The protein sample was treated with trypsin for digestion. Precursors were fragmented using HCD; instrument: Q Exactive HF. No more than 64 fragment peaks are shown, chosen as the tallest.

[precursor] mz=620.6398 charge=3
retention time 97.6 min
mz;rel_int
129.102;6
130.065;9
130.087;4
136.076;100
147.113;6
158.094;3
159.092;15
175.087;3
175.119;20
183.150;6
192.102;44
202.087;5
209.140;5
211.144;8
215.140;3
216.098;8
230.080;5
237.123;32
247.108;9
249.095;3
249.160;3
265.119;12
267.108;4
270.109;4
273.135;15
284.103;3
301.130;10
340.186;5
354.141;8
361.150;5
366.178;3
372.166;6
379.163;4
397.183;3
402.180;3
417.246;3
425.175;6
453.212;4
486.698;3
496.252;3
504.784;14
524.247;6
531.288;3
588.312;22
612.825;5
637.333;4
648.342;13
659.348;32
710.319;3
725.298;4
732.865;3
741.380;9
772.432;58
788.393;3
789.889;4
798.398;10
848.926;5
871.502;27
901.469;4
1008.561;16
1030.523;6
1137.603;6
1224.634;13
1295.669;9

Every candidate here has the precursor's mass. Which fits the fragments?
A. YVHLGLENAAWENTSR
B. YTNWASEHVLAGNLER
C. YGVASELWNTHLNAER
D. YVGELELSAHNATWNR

YTNWASEHVLAGNLER (B). A count of matched b and y ions gives 2 for A, 19 for B, 2 for C and 2 for D.

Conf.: very strong
Explained peaks: 175.119 [y1], 417.246 [y3], 531.288 [y4], 588.312 [y5], 659.348 [y6], 772.432 [y7], 871.502 [y8], 1008.561 [y9], 504.784 [y9(2+)], 1137.603 [y10], 1224.634 [y11], 612.825 [y11(2+)], 1295.669 [y12], 648.342 [y12(2+)], 741.380 [y13(2+)], 798.398 [y14(2+)], 848.926 [y15(2+)], 265.119 [b2], 379.163 [b3], 158.094 [y1-NH3], 732.865 [y13-NH3(2+)], 789.889 [y14-NH3(2+)], 247.108 [b2-H2O], 361.150 [b3-H2O], 486.698 [b8-NH3(2+)], 237.123 [a2], 216.098 [internal-TN], 267.108 [internal-EH], 273.135 [internal-NW-CO], 301.130 [internal-NW], 354.141 [internal-SEH], 366.178 [internal-EHV], 372.166 [internal-NWA], 402.180 [internal-TNW], 425.175 [internal-ASEH], 453.212 [internal-SEHV], 136.076 [immonium Y], 159.092 [immonium W]